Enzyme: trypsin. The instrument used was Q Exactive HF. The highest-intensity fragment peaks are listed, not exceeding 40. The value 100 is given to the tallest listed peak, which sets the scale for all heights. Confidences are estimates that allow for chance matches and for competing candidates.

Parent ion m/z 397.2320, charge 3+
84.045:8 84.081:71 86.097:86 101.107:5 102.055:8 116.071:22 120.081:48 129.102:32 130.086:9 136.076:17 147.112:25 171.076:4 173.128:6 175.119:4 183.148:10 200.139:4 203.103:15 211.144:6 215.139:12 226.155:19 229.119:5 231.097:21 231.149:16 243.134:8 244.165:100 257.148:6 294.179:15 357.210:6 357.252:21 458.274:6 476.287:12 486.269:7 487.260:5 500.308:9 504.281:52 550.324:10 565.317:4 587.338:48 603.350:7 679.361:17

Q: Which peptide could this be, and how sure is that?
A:
1. KVEFVSE(me)LPK (0.90)

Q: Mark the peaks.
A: 147.112 (y1), 244.165 (y2), 357.252 (y3), 500.308 (y4), 587.338 (y5), 357.210 (b3), 504.281 (b4), 603.350 (b5), 129.102 (y1-H2O), 130.086 (y1-NH3), 226.155 (y2-H2O), 211.144 (b2-NH3), 486.269 (b4-H2O), 487.260 (b4-NH3), 101.107 (a1), 476.287 (a4), 203.103 (int SE(me)-CO), 229.119 (int VE), 231.097 (int SE(me)), 257.148 (int E(me)L), 84.045 (Imm-E-H2O), 84.081 (Imm-K-NH3), 86.097 (Imm-L/I), 102.055 (Imm-E), 120.081 (Imm-F)